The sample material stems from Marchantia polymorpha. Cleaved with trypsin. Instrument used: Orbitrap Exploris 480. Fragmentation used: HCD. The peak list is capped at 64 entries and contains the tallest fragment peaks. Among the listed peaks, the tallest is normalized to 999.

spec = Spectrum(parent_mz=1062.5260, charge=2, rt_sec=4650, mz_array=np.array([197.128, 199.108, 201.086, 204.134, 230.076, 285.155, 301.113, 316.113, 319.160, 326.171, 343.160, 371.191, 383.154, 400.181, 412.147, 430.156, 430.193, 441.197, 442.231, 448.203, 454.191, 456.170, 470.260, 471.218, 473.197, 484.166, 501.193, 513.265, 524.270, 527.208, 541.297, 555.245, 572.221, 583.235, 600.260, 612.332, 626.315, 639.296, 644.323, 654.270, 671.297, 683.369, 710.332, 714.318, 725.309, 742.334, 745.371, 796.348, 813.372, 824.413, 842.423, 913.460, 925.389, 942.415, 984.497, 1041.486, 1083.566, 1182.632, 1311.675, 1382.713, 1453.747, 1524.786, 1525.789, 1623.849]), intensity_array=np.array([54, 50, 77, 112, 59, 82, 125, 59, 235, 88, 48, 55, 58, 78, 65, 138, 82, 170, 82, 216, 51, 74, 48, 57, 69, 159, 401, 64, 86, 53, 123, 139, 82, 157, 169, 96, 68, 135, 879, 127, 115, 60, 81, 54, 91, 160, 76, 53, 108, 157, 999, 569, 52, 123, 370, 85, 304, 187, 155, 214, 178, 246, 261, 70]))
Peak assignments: 204.134 -> y2, 319.160 -> y3, 448.203 -> y4, 644.323 -> y6, 745.371 -> y7, 842.423 -> y8, 913.460 -> y9, 984.497 -> y10, 1083.566 -> y11, 1182.632 -> y12, 1311.675 -> y13, 1382.713 -> y14, 1453.747 -> y15, 1524.786 -> y16, 1623.849 -> y17, 201.086 -> b2, 316.113 -> b3, 430.156 -> b4, 501.193 -> b5, 600.260 -> b6, 671.297 -> b7, 742.334 -> b8, 813.372 -> b9, 942.415 -> b10, 1041.486 -> b11, 430.193 -> y4-H2O, 626.315 -> y6-H2O, 824.413 -> y8-H2O, 412.147 -> b4-H2O, 484.166 -> b5-NH3, 583.235 -> b6-NH3, 654.270 -> b7-NH3, 725.309 -> b8-NH3, 796.348 -> b9-NH3, 925.389 -> b10-NH3, 473.197 -> a5, 197.128 -> int(PV), 199.108 -> int(PT), 230.076 -> int(DN), 285.155 -> int(NAV), 301.113 -> int(DNA), 326.171 -> int(PVE), 343.160 -> int(AAAE), 371.191 -> int(AAEV), 400.181 -> int(DNAV), 441.197 -> int(PVEN(deam)), 524.270 -> int(PTPVE), 639.296 -> int(PTPVEN(deam)), 1525.789 -> y16 iso1
Peptide call: AEDNAVAAAEVVAAPTPVEN(deam)GK, 0.99
Modifications: deamidation on N20
Formula: C90H146N24O35
Cleavages seen: 18 of 21
Source protein: Nucleolar protein 56 (AXG93_2415s1090, A0A176VUP9)
Protein positions: 534-555
Residues the ladder does not order: A1-E2, P17-V18, G21-K22